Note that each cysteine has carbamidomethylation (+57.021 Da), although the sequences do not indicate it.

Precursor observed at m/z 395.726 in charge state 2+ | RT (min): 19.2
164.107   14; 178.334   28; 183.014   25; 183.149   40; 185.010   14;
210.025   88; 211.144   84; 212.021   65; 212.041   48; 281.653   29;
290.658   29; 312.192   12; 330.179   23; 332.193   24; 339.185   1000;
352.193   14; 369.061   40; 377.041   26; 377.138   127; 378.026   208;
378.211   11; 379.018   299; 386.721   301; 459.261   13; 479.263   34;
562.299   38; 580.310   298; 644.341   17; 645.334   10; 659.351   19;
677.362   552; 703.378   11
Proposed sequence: IPTFGQK
Confidence: 99%
Runners-up: none
Chemical formula: C37H59N9O10
Backbone bonds with an ion: 5 of 6
Precursor neutral mass: 789.437 Da
Order not fixed by the main ion series: G5-Q6
Assignments: 183.15 [a2+] | 211.14 [b2+] | 281.65 [y5-H2O++] | 290.66 [y5++] | 312.19 [b3+] | 330.18 [y6-H2O++] | 332.19 [y3+] | 339.19 [y6++] | 386.72 [parent-H2O++] | 459.26 [b4+] | 479.26 [y4+] | 562.30 [y5-H2O+] | 580.31 [y5+] | 644.34 [b6+] | 659.35 [y6-H2O+] | 677.36 [y6+]

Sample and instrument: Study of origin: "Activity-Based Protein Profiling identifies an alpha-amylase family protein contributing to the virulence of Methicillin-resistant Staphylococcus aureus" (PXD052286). Taxonomy: Staphylococcus aureus. Recorded for this sample: strain: USA300 JE2; material: cells; medium: tryptic soy agar with 100 mM MgCl2; time: 24 h growth; extract: streptavidin enrichment of probe-labelled proteins. Proteins were subjected to digestion with trypsin. The fragmentation method was CID, and the measurements were made on LTQ Orbitrap.